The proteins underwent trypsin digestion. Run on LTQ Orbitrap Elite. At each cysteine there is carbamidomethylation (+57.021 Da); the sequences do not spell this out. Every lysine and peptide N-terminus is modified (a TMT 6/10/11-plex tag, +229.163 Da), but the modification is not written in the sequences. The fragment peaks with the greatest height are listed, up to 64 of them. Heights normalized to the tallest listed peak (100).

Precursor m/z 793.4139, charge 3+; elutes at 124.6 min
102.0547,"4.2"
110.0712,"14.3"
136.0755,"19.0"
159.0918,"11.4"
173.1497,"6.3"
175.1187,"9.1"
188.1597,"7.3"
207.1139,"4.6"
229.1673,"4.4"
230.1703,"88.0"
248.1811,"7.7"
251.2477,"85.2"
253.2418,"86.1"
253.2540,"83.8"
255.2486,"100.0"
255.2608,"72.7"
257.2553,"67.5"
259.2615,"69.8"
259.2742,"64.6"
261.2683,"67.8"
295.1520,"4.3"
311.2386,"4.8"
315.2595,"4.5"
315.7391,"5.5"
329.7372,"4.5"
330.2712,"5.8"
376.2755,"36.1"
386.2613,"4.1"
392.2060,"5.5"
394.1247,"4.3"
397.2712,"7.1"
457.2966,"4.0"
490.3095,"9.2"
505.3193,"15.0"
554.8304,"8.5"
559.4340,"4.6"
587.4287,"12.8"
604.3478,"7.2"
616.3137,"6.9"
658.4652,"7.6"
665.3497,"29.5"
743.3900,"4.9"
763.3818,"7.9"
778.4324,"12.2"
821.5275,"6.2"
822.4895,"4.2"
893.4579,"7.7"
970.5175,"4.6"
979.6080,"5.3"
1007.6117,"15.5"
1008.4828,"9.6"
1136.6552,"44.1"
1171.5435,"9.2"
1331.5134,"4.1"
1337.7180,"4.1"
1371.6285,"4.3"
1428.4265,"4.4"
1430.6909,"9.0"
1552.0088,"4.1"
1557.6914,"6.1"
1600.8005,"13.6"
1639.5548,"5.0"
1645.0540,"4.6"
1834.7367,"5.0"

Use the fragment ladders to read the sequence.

A precursor at m/z 793.4139 with charge 3+ means a neutral mass of 2377.220 Da.

Stepping through the y ions from the C-terminus, beginning from water plus a proton (19.018):
y1 376.2755: +357.2577 = K(+229.16)
y2 505.3193: +129.0438 = E
y3 665.3497: +160.0304 = C(+57.02)
y4 778.4324: +113.0827 = L/I
y5 893.4579: +115.0255 = D
y6 1008.4828: +115.0249 = D
y7 1171.5435: +163.0607 = Y
y9 1371.6285: +200.0850 = a gap, perhaps A + E
y10 1557.6914: +186.0629 = W
The gap from the last y ion to the whole peptide (MH+) is 820.54, which corresponds to residues not identified by this step

From a start of one proton (1.007), the b ions read from the N-terminal end:
b1 587.4287: +586.4214 = K(+229.16) with the terminal +229.16
b2 658.4652: +71.0365 = A
b3 821.5275: +163.0623 = Y
b4 1007.6117: +186.0842 = W
b5 1136.6552: +129.0435 = E
b 1600.8005: +464.1453 = residues not identified by this step

Given the precursor mass, the b ion at 1136.6552 and the y ion at 1171.5435 break bonds that are 71.04 apart: A

Peptide: KAYWEAYDDLCEK | calculated mass: 2377.223 Da. Telling L from I takes more than these masses.

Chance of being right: 99%
Peaks accounted for:
* 376.2755 = y1+ +K
* 505.3193 = y2+ +E
* 665.3497 = y3+ +C
* 778.4324 = y4+ +L
* 893.4579 = y5+ +D
* 1008.4828 = y6+ +D
* 1171.5435 = y7+ +Y
* 1371.6285 = y9+ +EA
* 1557.6914 = y10+ +W
* 587.4287 = b1+ +K
* 658.4652 = b2+ +A
* 329.7372 = b2++
* 821.5275 = b3+ +Y
* 1007.6117 = b4+ +W
* 1136.6552 = b5+ +E
* 604.3478 = b6++ +A
* 743.3900 = b8++ +YD
* 1600.8005 = b9+ +D
* 559.4340 = a1+
* 979.6080 = a4+
* 394.1247 = internal YDD
* 102.0547 = imm(E)
* 136.0755 = imm(Y)
* 159.0918 = imm(W)
* 230.1703 = cleaved tag